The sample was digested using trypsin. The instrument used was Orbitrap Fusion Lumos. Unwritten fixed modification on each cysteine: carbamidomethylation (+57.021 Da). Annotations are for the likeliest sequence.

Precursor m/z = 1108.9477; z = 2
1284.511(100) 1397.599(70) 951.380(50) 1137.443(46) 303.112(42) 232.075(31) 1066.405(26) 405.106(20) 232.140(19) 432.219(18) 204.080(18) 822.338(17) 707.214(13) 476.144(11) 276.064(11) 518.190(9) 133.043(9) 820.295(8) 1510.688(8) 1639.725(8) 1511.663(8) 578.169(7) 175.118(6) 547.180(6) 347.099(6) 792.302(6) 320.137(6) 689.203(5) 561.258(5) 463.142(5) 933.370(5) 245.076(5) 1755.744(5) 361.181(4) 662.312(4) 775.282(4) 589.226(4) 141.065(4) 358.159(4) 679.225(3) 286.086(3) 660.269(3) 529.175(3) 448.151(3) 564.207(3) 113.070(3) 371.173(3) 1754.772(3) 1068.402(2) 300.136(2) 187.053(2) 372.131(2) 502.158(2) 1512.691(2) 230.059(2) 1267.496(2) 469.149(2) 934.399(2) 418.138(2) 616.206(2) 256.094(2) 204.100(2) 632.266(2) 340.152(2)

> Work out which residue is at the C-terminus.
Arginine [R].

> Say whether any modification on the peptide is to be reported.
No, nothing to report.

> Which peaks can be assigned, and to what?
y1 = 175.118, y2 = 232.140, y3 = 361.181, y4 = 432.219, y5 = 561.258, y6 = 662.312, y7 = 822.338, y8 = 951.380, y9 = 1066.405, y10 = 1137.443, y11 = 1284.511, y12 = 1397.599, y13 = 1510.688, y14 = 1639.725, b2 = 232.075, b3 = 303.112, b4 = 463.142, b5 = 578.169, b6 = 707.214, b7 = 820.295, b8 = 933.370, y11-NH3 = 1267.496, b6-H2O = 689.203, a1 = 133.043, a2 = 204.080, a7 = 792.302, DE internal = 245.076, CD internal = 276.064, DEI-H2O internal = 340.152, ACD internal = 347.099, DEI internal = 358.159, CDE internal = 405.106, AACD internal = 418.138, ACDE internal = 476.144, CDEI internal = 518.190

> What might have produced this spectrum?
{"CAACDEIIFADECTEAEGR": "secure"}